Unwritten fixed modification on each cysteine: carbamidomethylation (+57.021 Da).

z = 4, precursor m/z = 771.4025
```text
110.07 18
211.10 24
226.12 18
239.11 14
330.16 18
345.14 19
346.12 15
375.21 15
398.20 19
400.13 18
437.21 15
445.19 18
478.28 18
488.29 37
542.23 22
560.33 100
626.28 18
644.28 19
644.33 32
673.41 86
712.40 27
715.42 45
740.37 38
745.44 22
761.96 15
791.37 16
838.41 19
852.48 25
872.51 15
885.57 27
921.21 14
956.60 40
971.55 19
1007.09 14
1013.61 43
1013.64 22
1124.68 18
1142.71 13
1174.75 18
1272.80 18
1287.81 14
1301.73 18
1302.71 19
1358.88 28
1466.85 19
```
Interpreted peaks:
560.33: y5
673.41: y6 +L
885.57: y8 +LV
956.60: y9 +A
1013.61: y10 +G
1301.73: y12 +CQ
330.16: b3 +[+42.0106]-SVT
445.19: b4 +D
644.28: b6 +QA
791.37: b7 +F
626.28: b6-H2O
345.14: int(TDQ)
346.12: int(CQG)
Assignment: [+42.0106]-SVTDQAFVTLATNDIYCQGALVLGQSLR
Estimated confidence: strong
Chemical formula: C134H216N36O45S
Calculated mass: 3081.5441 Da
Source protein: Isoform Beta of Glycogenin-2 (GYG2, O15488-2)
Taxon: Homo sapiens

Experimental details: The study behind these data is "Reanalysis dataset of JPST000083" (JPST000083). Sample: Homo sapiens. iPSC protein digest analysed without prefractionation on a two-meter monolithic silica C18 capillary column coupled to a TripleTOF 5600; data searched with ProteinPilot, X!Tandem and Comet against UniProt/Swiss-Prot human. Conditions of this sample: strain: 414C2 induced pluripotent stem cell line; material: cells. Proteins were digested with trypsin. Measurements were performed with TripleTOF 5600 as the instrument.